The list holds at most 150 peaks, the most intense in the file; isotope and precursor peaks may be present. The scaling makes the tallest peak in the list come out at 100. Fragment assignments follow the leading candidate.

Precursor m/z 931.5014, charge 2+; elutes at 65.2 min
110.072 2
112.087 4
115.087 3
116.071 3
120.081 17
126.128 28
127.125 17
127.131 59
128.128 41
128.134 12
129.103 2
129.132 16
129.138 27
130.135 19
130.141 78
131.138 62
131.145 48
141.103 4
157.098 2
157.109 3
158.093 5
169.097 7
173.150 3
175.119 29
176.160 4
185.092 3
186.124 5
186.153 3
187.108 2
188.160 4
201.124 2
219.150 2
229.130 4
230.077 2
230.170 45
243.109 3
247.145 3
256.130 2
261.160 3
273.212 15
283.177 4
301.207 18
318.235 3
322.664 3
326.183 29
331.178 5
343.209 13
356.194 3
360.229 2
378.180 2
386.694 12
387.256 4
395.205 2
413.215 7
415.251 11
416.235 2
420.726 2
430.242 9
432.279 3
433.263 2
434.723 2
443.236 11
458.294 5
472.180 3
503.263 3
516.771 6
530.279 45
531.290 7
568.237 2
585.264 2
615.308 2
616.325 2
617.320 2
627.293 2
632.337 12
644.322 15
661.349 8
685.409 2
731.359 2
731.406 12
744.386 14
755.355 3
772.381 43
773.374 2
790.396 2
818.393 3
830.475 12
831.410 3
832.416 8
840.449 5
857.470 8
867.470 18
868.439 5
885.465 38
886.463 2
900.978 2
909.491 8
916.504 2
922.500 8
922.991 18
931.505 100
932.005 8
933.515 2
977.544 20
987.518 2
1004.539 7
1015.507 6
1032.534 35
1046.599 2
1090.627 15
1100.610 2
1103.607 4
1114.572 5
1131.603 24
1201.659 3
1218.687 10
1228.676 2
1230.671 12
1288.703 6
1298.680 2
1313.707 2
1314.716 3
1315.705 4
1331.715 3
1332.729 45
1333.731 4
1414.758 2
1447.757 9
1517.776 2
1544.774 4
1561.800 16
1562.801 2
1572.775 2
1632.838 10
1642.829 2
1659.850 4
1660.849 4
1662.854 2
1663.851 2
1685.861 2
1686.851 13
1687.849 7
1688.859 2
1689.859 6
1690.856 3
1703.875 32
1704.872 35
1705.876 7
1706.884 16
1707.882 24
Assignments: y1 175.119, y3 343.209, y4 430.242, y5 531.290, y6 632.337, y7 731.406, y8 830.475, y9 977.544, y10 1090.627, y11 1218.687, y12 1332.729, y13 1447.757, y14 1561.800, b1 301.207, b2 415.251, b3 530.279, b4 644.322, b5 772.381, b6 885.465, b7 1032.534, b8 1131.603, b9 1230.671, b10 1331.715, y1-H2O 157.109, y1-NH3 158.093, y2-NH3 229.130, y3-NH3 326.183, y4-NH3 413.215, y6-NH3 615.308, y11-NH3 1201.659, y12-H2O 1314.716, y12-NH3 1315.705, y14-NH3 1544.774, b4-NH3 627.293, b5-NH3 755.355, b6-NH3 868.439, b7-NH3 1015.507, b8-NH3 1114.572, b10-H2O 1313.707, b11-H2O 1414.758, a1 273.212, a2 387.256, a4 616.325, a5 744.386, a6 857.470, a7 1004.539, a8 1103.607, prec-H2O 2+ 922.500, prec-NH3 2+ 922.991, prec 2+ 931.505, internal PA-CO 141.103, internal SP-CO 157.098, internal PA 169.097, internal SP 185.092, internal VT 201.124, internal FV-CO 219.150, internal ND 230.077, internal NQ 243.109, internal FV 247.145, internal SPA 256.130, internal LF 261.160, internal NQL 356.194, internal LFV 360.229, internal NDNQ 472.180, internal NQLF 503.263, imm. R-NH3 112.087, imm. F 120.081, cleaved tag 230.170, reporter 126.128, reporter 127.125, reporter 127.131, reporter 128.128, reporter 128.134, reporter 129.132, reporter 129.138, reporter 130.135, reporter 130.141, reporter 131.138, reporter 131.145, b6 13C 886.463, prec 2+ 13C 932.005, y12 13C 1333.731, y14 13C 1562.801
Candidate: (tmt)-ANDNQLFVVTTSPAR
Estimated confidence: very strong
Mods: a TMT 6/10/11-plex tag on the N-terminus
Molecular formula: C78[13C]4H133N22[15N]O26
Calculated monoisotopic mass: 1860.9897 Da
Error: -0.8 ppm
Bonds covered: 13 of 14
Species: Drosophila melanogaster
Measured neutral mass: 1860.988 Da
Order not shown by the fragments: P13-A14

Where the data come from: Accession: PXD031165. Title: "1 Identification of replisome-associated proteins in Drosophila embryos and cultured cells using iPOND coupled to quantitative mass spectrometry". Sample from Drosophila melanogaster. iPOND (isolation of proteins on nascent DNA) coupled to TMT quantitative proteomics was used to identify replication fork-associated proteins in post-MZT Drosophila embryos and cultured S2 cells. EdU pulse-labelled samples were compared with thymidine chase controls across biological replicates multiplexed in one TMT experiment per system. Recorded for this sample: extract: iPOND streptavidin pull-down of EdU-labelled nascent chromatin; multiplexed conditions: EdU pulse and thymidine chase replicates. The enzyme used for digestion was trypsin. The method of fragmentation was HCD.